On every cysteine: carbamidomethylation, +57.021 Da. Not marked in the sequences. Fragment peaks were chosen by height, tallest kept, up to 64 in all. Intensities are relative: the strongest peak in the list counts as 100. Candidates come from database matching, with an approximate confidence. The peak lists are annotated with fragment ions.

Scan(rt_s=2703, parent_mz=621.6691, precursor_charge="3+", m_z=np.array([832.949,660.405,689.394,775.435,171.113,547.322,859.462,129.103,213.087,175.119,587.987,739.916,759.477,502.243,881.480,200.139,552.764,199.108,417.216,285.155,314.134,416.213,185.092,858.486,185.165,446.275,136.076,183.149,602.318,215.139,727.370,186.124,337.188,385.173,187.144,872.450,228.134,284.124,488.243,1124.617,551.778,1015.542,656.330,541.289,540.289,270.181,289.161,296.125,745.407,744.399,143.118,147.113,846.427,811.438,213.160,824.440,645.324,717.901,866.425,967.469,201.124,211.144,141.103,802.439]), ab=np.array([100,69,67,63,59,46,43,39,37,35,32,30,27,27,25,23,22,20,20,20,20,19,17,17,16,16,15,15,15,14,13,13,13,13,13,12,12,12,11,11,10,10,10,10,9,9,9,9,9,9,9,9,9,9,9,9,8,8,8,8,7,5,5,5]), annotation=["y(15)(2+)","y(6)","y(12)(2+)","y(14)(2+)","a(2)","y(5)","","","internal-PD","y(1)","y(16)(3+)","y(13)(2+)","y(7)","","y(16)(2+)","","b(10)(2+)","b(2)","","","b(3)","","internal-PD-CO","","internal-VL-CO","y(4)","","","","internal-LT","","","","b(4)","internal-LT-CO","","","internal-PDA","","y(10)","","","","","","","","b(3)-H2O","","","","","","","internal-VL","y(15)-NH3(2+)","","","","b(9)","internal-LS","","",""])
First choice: TPDATPRPMHVLTLSAR
Reliability: confident
Modifications: none | Error: +1.2 ppm | Explained intensity: 62% | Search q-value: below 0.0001 | Protein: Polyketide synthase (MXAN_4292, Q1D4F6) | Residues: 464-480 | Organism: Myxococcus xanthus

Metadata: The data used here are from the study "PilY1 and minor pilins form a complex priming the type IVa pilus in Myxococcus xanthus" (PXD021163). The sample material stems from Myxococcus xanthus DK 1622. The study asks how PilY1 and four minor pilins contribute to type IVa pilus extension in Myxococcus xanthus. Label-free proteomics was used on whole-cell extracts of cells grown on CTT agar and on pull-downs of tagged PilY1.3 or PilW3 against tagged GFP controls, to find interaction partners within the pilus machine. The sample: strain: DK1622 derivative. Proteins were digested with trypsin. Acquisition instrument: Q Exactive.